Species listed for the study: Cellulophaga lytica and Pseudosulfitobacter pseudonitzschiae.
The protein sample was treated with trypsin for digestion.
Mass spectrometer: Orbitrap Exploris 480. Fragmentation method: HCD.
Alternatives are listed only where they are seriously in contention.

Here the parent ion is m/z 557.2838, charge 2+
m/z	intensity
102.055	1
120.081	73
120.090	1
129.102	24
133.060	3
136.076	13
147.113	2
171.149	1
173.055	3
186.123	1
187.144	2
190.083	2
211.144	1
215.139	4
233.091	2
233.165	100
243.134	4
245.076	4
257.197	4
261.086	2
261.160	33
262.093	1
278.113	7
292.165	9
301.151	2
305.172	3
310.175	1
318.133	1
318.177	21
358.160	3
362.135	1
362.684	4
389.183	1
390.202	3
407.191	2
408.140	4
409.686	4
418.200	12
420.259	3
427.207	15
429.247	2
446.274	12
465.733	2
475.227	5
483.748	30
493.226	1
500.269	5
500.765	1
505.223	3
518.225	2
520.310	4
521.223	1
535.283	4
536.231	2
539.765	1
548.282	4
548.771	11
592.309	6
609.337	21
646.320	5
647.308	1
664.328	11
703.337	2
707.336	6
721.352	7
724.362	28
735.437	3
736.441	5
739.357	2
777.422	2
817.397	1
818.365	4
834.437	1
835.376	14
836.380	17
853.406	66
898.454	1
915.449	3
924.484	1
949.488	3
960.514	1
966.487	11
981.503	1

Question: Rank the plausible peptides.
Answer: FLEDYKKGN [0.99]

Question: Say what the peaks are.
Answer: 102.055 Imm-E, 120.081 Imm-F, 133.060 y1, 136.076 Imm-Y, 173.055 y2-17, 186.123 int(KG), 190.083 y2, 215.139 int(LE-28), 233.165 a2, 243.134 int(LE), 245.076 int(ED), 257.197 int(KK), 261.160 b2, 292.165 int(YK), 301.151 y3-17, 305.172 y5^2+, 318.177 y3, 358.160 int(LED), 362.684 y6^2+, 390.202 b3, 407.191 int(DYK), 408.140 int(EDY), 418.200 y7-18^2+, 420.259 int(YKK), 427.207 y7^2+, 429.247 y4-17, 446.274 y4, 483.748 y8^2+, 521.223 int(LEDY), 536.231 int(EDYK), 548.282 precursor-18^2+, 548.771 precursor-17^2+, 592.309 y5-17, 609.337 y5, 707.336 y6-17, 724.362 y6, 836.380 y7-17, 853.406 y7, 924.484 b7, 966.487 y8, 981.503 b8

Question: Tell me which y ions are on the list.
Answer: y1, y2, y3, y4, y5, y6, y7 and y8.

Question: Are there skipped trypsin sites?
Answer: 2 missed, following K6 and K7.

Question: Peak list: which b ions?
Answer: b2, b3, b7 and b8.

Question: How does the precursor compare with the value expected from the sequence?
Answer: Computed m/z 557.2824, giving +2.5 ppm error.